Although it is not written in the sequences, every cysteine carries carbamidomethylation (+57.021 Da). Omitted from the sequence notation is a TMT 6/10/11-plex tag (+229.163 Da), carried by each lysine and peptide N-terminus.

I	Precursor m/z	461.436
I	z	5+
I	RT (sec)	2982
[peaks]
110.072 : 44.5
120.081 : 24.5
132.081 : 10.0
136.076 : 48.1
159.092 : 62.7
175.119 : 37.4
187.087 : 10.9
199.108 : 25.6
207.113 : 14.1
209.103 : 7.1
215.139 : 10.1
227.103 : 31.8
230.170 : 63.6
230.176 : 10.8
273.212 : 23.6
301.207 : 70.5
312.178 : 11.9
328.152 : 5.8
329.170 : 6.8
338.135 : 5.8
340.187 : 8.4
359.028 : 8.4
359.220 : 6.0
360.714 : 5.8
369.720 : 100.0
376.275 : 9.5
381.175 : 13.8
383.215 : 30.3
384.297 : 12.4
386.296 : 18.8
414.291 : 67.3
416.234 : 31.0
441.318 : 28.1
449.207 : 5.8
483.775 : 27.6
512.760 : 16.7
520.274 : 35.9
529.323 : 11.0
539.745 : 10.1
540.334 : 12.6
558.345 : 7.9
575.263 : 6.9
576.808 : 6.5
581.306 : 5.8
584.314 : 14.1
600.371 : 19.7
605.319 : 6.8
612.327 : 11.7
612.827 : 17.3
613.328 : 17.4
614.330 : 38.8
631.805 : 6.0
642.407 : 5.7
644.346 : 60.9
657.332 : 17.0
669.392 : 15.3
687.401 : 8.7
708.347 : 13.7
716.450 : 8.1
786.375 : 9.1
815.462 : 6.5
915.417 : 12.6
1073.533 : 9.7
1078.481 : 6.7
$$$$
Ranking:
1) AIWSQPELAYEEHHAHR, very high
Monoisotopic mass: 2302.1446 Da
Cleavages seen: 15 of 16
Neutral mass: 2302.144 Da
Residues whose order the peaks leave open: P6-E7
Ions assigned:
  301.207 b1
  414.291 b2
  230.170 cleaved tag
  159.092 Imm-W
  136.076 Imm-Y
  110.072 Imm-H
  175.119 y1
  520.274 y4
  227.103 internal PE
  383.215 y3
  199.108 internal PE-CO
  273.212 a1
  600.371 b3
  386.296 a2
  657.332 y5
  669.392 b4-H2O
  915.417 y7
  312.178 y2
  539.745 y8++
  786.375 y6
  687.401 b4
  340.187 internal PEL
  209.103 internal HA
  575.263 y9++
  329.170 y5++
  1078.481 y8
  815.462 b5
  631.805 y10++
  449.207 y7-H2O++

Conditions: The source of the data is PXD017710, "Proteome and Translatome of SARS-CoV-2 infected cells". In terms of species, the sample is from Homo sapiens. Recorded for this sample: run type: fraction series; material: cells; fraction: 3. The digesting enzyme was trypsin. The measurements used Q Exactive HF as the mass spectrometer and HCD for fragmentation.